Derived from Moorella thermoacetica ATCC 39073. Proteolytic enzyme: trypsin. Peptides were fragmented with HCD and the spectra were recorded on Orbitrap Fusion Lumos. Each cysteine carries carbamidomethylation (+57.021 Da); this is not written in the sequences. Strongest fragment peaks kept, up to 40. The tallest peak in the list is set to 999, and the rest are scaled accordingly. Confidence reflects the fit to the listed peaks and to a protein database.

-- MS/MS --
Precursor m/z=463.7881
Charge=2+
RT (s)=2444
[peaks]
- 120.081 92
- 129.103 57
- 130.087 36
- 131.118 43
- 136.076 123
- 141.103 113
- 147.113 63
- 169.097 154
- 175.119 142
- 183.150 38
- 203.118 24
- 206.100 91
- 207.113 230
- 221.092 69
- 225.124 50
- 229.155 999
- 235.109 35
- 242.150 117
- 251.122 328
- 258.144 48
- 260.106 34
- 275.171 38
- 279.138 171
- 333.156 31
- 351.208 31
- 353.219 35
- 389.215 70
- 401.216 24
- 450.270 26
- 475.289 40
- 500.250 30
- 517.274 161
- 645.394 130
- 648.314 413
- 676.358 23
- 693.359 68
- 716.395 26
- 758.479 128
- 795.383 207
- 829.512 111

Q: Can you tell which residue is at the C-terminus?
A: That is lysine (K).

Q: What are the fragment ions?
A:
y1: 147.113
y2: 275.171
y4: 475.289
y6: 645.394
y7: 758.479
y8: 829.512
b2: 169.097
y1-18: 129.103
y1-17: 130.087
y2-17: 258.144
a2: 141.103

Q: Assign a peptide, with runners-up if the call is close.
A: PAIGLSIQK, probability 99%

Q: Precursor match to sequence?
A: Since the calculated m/z is 463.7871, the error works out to +2.1 ppm.

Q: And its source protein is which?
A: Acriflavin resistance protein (Moth_2369, Q2RFY8), residues 277 to 285 (not unique: other genes encoding it, 1).

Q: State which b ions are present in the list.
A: b2.